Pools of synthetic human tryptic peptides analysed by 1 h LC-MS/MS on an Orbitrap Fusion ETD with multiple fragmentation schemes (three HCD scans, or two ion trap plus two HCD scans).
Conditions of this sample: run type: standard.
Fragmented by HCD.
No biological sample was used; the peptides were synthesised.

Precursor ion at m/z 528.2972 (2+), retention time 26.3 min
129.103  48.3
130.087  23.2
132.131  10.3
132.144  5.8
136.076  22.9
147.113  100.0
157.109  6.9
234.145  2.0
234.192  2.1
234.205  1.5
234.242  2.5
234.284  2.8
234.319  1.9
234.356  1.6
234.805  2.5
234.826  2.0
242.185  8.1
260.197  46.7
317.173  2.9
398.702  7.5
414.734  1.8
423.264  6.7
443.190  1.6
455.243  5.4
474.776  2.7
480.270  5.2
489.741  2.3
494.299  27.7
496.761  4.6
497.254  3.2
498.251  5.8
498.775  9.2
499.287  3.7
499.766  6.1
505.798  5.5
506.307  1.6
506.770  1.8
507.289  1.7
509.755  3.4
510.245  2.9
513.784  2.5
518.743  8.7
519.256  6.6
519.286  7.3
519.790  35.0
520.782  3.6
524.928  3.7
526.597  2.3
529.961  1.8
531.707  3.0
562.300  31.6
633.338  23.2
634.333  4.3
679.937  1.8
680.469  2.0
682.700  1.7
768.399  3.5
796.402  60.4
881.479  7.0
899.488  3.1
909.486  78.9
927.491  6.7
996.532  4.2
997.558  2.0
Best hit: RIYEAYLK [0.98]
Formula: C50H78N12O13
Intensity explained: 76%
Observed mass: 1054.580 Da
Order not shown by the fragments: I2-E4
Peaks accounted for: {"y1-H2O": 129.103, "y1-NH3": 130.087, "immonium Y": 136.076, "y1": 147.113, "y2-H2O": 242.185, "y2": 260.197, "b5^2": 317.173, "b6^2": 398.702, "y3": 423.264, "b7^2": 455.243, "y4": 494.299, "precursor-NH3^2": 519.790, "b4": 562.300, "b5": 633.338, "y6-H2O": 768.399, "b6": 796.402, "y7-H2O": 881.479, "y7": 899.488, "b7": 909.486}